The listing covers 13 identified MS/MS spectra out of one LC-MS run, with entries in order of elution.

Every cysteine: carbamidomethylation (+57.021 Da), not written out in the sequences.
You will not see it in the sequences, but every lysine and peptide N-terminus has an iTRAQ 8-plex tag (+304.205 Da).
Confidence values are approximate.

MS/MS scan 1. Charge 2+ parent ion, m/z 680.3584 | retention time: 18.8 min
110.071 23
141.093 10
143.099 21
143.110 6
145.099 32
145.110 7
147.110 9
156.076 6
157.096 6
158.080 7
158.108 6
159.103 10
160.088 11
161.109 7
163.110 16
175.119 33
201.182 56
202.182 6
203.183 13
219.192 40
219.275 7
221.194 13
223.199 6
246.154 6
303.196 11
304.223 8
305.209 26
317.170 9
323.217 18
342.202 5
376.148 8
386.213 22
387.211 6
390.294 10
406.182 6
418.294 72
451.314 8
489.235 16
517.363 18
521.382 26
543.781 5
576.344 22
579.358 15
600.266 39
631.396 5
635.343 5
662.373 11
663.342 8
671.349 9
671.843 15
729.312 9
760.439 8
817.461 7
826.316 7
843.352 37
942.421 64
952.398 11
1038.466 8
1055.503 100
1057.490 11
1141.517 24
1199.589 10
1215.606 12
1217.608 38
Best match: LVNEGHCAR (prob. 0.99)
Modifications: only the fixed ones
Observed mass: 1358.702 Da
Peak labels:
* 418.29 = b1
* 942.42 = y8
* 600.27 = y5
* 843.35 = y7
* 175.12 = y1
* 305.21 = intact tag
* 110.07 = imm H
* 517.36 = b2
* 671.84 = p-NH3^2
* 390.29 = a1
* 671.35 = p-H2O^2
* 729.31 = y6
* 760.44 = b4
* 826.32 = y7-NH3
* 817.46 = b5
* 406.18 = y3
* 246.15 = y2
* 631.40 = b3

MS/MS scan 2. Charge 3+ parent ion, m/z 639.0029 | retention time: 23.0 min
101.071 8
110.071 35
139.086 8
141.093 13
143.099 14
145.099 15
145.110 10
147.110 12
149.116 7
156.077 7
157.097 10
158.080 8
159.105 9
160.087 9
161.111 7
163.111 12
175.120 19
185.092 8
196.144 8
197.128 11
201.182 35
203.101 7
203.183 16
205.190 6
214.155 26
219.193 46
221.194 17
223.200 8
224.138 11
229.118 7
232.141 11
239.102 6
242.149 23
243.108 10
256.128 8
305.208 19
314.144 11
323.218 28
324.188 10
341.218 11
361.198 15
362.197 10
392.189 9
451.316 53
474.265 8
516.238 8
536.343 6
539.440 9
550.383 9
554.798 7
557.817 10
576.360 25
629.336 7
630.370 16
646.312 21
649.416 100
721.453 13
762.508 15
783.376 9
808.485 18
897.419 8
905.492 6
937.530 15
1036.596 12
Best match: TQSGAGVLNHGDLEGR (prob. 0.90)
Modifications: only the fixed ones
Observed mass: 1913.987 Da
Peak labels:
* 110.07 = imm H
* 646.31 = y6
* 175.12 = y1
* 232.14 = y2
* 392.19 = y7^2
* 783.38 = y7
* 101.07 = imm Q
* 474.27 = y4
* 897.42 = y8
* 905.49 = b7

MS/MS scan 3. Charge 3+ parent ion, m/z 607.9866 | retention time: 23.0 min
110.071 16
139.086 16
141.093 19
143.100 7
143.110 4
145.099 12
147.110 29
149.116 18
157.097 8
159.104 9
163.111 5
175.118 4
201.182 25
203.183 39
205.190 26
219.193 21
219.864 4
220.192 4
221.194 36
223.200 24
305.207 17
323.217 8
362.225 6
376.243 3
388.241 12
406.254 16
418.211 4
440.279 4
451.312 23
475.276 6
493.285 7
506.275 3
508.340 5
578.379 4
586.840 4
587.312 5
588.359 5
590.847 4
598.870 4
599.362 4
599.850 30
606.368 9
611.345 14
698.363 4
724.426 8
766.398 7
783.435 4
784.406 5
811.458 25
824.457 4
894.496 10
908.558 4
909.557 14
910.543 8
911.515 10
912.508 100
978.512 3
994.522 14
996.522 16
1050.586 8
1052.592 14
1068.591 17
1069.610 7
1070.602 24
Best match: TYEHYNAMGK (prob. 0.90)
Modifications: only the fixed ones
Observed mass: 1820.938 Da
Peak labels:
* 451.31 = y1
* 406.25 = b1
* 110.07 = imm H
* 508.34 = y2
* 418.21 = b4^2
* 824.46 = y5
* 698.36 = b3

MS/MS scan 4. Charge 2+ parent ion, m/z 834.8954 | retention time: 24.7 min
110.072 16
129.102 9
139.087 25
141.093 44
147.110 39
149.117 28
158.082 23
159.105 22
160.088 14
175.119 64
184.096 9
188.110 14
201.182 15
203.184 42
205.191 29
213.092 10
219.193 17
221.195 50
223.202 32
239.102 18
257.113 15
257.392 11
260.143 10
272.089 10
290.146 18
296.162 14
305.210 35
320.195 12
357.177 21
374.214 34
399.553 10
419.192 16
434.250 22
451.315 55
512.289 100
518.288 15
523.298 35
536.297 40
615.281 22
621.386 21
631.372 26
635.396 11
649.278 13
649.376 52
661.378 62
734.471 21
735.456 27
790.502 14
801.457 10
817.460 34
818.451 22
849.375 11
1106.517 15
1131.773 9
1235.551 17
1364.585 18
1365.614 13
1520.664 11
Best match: EESGLAETEEDR (prob. 0.90)
Modifications: only the fixed ones
Observed mass: 1667.776 Da
Peak labels:
* 175.12 = y1
* 434.25 = b1
* 290.15 = y2
* 1235.55 = y11
* 419.19 = y3
* 1106.52 = y10
* 649.28 = y5
* 849.38 = y7

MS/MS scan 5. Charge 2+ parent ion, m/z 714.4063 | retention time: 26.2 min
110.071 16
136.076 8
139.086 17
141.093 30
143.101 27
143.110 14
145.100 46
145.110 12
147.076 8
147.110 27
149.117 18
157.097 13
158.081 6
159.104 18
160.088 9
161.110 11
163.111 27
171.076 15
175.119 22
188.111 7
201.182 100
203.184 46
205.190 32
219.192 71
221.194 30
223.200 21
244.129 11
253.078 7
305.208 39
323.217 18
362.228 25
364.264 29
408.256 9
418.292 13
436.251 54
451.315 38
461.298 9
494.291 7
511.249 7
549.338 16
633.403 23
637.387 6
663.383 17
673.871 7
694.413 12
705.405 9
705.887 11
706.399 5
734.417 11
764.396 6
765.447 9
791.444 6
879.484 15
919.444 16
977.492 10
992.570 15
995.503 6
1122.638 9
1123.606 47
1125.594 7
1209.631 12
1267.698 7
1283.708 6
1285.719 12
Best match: MINAGGEK (prob. 0.99)
Modifications: only the fixed ones
Observed mass: 1426.798 Da
Peak labels:
* 436.25 = b1
* 451.32 = y1
* 663.38 = b3
* 549.34 = b2
* 879.48 = y6
* 992.57 = y7
* 694.41 = y4
* 705.89 = p-NH3^2
* 734.42 = b4
* 977.49 = b7
* 765.45 = y5
* 408.26 = a1
* 705.41 = p-H2O^2
* 791.44 = b5
* 637.39 = y3

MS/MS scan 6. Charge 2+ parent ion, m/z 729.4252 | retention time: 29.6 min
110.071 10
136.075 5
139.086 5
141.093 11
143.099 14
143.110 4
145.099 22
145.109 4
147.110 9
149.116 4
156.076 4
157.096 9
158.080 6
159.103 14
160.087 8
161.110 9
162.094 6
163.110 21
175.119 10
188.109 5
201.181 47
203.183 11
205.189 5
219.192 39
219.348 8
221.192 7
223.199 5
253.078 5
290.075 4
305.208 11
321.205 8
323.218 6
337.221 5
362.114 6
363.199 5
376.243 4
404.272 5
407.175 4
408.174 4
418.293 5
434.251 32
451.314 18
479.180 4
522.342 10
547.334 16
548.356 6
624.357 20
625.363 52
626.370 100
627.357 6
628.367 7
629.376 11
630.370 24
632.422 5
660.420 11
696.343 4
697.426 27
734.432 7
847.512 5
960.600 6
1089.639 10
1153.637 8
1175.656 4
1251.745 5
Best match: EIIM(+15.99)AEK (prob. 0.90)
Modifications: oxidation on M4
Observed mass: 1456.836 Da
Peak labels:
* 434.25 = b1
* 697.43 = p-CH4SO^2
* 451.31 = y1
* 547.33 = b2
* 660.42 = b3
* 734.43 = y4-CH4SO
* 960.60 = y6-CH4SO
* 632.42 = a3

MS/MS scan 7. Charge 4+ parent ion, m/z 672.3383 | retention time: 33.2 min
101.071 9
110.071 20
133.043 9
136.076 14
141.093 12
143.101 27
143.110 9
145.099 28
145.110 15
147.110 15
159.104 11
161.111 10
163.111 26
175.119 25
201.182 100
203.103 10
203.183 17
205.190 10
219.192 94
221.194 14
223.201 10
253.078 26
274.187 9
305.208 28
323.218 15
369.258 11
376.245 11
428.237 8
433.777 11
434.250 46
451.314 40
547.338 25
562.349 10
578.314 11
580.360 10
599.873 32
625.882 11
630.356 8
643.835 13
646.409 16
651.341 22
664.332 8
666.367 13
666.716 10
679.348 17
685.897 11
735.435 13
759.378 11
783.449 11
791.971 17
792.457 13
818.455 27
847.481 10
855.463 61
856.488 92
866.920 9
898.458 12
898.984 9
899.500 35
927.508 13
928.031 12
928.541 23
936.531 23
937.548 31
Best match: KEECMACSQVPQNLEVR (prob. 0.90)
Modifications: only the fixed ones
Observed mass: 2685.324 Da
Peak labels:
* 855.46 = y7
* 175.12 = y1
* 936.53 = y8-H2O
* 679.35 = b6^2
* 643.84 = b5^2
* 578.31 = b4^2
* 433.78 = b2^2
* 369.26 = b1^2
* 759.38 = b7^2
* 866.92 = b9^2
* 133.04 = imm C(cam)
* 274.19 = y2
* 101.07 = imm Q
* 428.24 = y7^2
* 630.36 = y5

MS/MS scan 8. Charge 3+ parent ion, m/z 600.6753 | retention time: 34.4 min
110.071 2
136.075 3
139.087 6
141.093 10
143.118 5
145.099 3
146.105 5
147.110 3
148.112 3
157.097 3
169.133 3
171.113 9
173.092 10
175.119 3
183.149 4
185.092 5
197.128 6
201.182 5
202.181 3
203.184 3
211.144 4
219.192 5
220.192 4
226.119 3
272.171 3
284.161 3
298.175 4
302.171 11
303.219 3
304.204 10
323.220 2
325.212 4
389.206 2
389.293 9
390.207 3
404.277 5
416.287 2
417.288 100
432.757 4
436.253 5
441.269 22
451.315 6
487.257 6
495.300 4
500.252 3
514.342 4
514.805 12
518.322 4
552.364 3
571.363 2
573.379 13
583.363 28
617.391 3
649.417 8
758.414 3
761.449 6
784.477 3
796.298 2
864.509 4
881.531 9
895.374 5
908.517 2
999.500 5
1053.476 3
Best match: VNVSGFAGDPTK (prob. 0.90)
Modifications: only the fixed ones
Observed mass: 1799.004 Da
Peak labels:
* 649.42 = y3
* 451.32 = y1
* 761.45 = b5
* 404.28 = b1
* 325.21 = y3^2
* 518.32 = b2
* 552.36 = y2
* 617.39 = b3
* 908.52 = b6

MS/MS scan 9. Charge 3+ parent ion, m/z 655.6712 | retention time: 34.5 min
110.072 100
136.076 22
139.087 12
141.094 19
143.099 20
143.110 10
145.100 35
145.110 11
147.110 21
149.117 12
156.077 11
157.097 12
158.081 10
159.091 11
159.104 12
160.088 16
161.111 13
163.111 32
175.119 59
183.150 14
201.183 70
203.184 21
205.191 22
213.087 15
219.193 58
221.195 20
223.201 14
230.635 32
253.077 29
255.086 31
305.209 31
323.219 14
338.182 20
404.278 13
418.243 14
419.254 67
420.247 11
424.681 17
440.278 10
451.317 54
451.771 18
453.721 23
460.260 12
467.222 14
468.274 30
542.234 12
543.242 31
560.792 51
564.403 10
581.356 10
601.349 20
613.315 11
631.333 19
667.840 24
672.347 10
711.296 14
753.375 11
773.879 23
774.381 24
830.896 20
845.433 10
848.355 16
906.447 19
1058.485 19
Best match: NPDVDTSFLPDRER (prob. 0.90)
Modifications: only the fixed ones
Observed mass: 1963.992 Da
Peak labels:
* 419.25 = b1
* 175.12 = y1
* 560.79 = y9^2
* 230.64 = y3^2
* 774.38 = y13^2 isotope
* 667.84 = y11^2
* 773.88 = y13^2
* 631.33 = b3
* 460.26 = y3
* 672.35 = y5
* 845.43 = b5

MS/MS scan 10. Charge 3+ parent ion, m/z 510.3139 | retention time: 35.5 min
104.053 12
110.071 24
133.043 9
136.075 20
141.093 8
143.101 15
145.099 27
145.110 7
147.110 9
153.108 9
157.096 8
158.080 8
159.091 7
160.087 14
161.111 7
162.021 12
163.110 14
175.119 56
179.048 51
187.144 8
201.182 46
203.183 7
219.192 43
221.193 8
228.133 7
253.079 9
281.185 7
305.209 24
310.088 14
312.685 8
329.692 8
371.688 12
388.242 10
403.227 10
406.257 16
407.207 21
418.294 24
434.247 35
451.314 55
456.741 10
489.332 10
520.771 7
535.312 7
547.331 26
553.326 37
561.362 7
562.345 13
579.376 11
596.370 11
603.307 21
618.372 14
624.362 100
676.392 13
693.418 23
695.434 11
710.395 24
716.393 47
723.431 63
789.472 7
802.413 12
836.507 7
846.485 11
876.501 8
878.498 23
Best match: TFAVINQK (prob. 0.99)
Modifications: only the fixed ones
Observed mass: 1527.920 Da
Peak labels:
* 624.36 = b3
* 723.43 = b4
* 451.31 = y1
* 553.33 = b2
* 305.21 = intact tag
* 693.42 = y3
* 406.26 = b1
* 562.35 = y7^2
* 676.39 = y3-NH3
* 596.37 = a3
* 695.43 = a4
* 579.38 = y2
* 561.36 = y2-H2O
* 789.47 = y4-NH3
* 535.31 = b2-H2O
* 836.51 = b5

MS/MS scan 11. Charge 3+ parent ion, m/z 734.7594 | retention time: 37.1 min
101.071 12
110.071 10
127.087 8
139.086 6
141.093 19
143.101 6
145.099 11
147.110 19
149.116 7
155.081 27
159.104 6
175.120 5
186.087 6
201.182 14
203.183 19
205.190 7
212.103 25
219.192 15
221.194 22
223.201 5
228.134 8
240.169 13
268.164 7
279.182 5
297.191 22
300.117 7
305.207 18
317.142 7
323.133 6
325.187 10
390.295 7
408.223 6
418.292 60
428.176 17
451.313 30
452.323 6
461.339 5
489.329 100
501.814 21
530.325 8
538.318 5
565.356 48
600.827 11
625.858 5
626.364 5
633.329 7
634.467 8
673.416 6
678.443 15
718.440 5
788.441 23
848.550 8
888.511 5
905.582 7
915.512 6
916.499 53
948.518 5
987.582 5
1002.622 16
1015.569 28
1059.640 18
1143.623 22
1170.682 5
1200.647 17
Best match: LAPSDQVQGPGIGINK (prob. 0.99)
Modifications: only the fixed ones
Observed mass: 2201.256 Da
Peak labels:
* 489.33 = b2
* 418.29 = b1
* 916.50 = b6
* 565.36 = y2
* 451.31 = y1
* 1015.57 = b7
* 155.08 = int(GP)
* 212.10 = int(GPG)
* 788.44 = b5
* 1143.62 = b8
* 501.81 = y7^2
* 1059.64 = y8
* 1200.65 = b9
* 428.18 = int(PSDQ)
* 1002.62 = y7
* 678.44 = y3
* 101.07 = imm Q
* 325.19 = int(GPGI)
* 530.33 = y8^2
* 127.09 = int(GP-CO)
* 228.13 = int(QV)
* 848.55 = y5
* 268.16 = int(PGI)
* 300.12 = int(PSD)
* 390.30 = a1
* 673.42 = b4
* 186.09 = int(QG)
* 461.34 = a2
* 1170.68 = y9-NH3
* 718.44 = y4-NH3

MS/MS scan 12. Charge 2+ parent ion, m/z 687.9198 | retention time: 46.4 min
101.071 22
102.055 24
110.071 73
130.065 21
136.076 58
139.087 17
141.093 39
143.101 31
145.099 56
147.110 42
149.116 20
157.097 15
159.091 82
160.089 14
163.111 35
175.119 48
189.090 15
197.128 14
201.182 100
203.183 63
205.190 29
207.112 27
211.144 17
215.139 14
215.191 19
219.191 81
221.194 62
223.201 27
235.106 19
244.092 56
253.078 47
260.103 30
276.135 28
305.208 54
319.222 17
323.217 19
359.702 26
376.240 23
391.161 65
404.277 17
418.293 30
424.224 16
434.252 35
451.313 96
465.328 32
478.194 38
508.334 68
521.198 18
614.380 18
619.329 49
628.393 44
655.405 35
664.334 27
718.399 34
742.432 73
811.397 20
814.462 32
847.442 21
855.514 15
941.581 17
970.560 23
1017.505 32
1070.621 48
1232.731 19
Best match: EVVVLENLR (prob. 0.85)
Modifications: only the fixed ones
Observed mass: 1373.825 Da
Peak labels:
* 175.12 = y1
* 1070.62 = b7-NH3
* 434.25 = b1
* 102.06 = imm E
* 614.38 = b3-H2O
* 941.58 = y8

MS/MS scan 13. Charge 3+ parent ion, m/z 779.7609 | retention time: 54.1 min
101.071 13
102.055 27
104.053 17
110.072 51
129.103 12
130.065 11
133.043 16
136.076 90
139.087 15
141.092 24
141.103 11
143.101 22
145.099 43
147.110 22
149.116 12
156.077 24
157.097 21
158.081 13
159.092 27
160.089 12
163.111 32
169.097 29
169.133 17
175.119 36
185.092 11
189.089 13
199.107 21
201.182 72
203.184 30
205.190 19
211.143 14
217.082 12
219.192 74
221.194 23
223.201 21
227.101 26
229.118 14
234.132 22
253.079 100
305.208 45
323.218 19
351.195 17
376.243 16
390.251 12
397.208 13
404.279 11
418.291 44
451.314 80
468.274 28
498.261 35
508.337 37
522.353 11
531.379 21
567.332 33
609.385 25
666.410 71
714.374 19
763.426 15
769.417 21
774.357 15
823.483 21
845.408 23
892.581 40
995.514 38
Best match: YVVILFSDTPECTGK (prob. 0.99)
Modifications: only the fixed ones
Observed mass: 2336.261 Da
Peak labels:
* 136.08 = imm Y
* 451.31 = y1
* 666.41 = b3
* 892.58 = b5
* 995.51 = y6
* 508.34 = y2
* 498.26 = y6^2
* 468.27 = b1
* 102.06 = imm E
* 609.39 = y3
* 769.42 = y4
* 133.04 = imm C(cam)

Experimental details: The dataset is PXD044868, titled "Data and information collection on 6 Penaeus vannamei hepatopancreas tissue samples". Sample source (organism): Penaeus vannamei. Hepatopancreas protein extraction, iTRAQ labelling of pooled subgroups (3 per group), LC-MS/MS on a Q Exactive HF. The sample: material: hepatopancreas; treatment: white spot syndrome virus infection; time: 12 h post infection. Digestion was done with trypsin. Note that the instrument was Q Exactive HF.